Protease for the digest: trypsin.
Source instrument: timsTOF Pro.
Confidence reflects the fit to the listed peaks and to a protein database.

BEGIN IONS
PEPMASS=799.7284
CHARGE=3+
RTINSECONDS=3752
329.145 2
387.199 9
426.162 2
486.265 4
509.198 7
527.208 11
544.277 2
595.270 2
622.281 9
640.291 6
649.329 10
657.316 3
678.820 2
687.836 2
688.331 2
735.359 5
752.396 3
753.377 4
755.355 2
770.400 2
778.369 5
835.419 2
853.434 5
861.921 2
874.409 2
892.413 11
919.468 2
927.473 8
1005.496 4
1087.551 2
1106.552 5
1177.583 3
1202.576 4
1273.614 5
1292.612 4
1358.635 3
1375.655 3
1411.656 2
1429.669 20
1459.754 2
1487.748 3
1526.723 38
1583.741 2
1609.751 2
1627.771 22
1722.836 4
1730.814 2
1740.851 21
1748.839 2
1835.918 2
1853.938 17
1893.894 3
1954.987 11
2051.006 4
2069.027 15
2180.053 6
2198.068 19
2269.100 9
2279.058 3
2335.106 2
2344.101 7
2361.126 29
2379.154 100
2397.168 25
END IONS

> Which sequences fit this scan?
1) QAENTLLTPHDATLNEYVPDR, probability 0.99

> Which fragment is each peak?
- 329.15: b3
- 387.20: y3
- 426.16: b4-NH3
- 486.27: y4
- 527.21: b5-NH3
- 544.28: b10-H2O 2+
- 640.29: b6-NH3
- 649.33: y5
- 657.32: b6
- 687.84: b13-H2O 2+
- 688.33: b13-NH3 2+
- 752.40: b7-H2O
- 753.38: b14 2+
- 755.36: y13-NH3 2+
- 770.40: b7
- 778.37: y6
- 853.43: b8-H2O
- 861.92: y15-H2O 2+
- 874.41: y7-H2O
- 892.41: y7
- 927.47: y16 2+
- 1005.50: y8
- 1087.55: b10-H2O
- 1106.55: y9
- 1177.58: y10
- 1202.58: b11-H2O
- 1273.61: b12-H2O
- 1292.61: y11
- 1375.66: b13-NH3
- 1411.66: y12-H2O
- 1429.67: y12
- 1487.75: b14-H2O
- 1526.72: y13
- 1609.75: y14-H2O
- 1627.77: y14
- 1722.84: y15-H2O
- 1730.81: b16-H2O
- 1740.85: y15
- 1748.84: b16
- 1835.92: y16-H2O
- 1853.94: y16
- 1893.89: b17-H2O
- 1954.99: y17
- 2051.01: y18-H2O
- 2069.03: y18
- 2180.05: y19-H2O
- 2198.07: y19
- 2269.10: y20
- 2397.17: p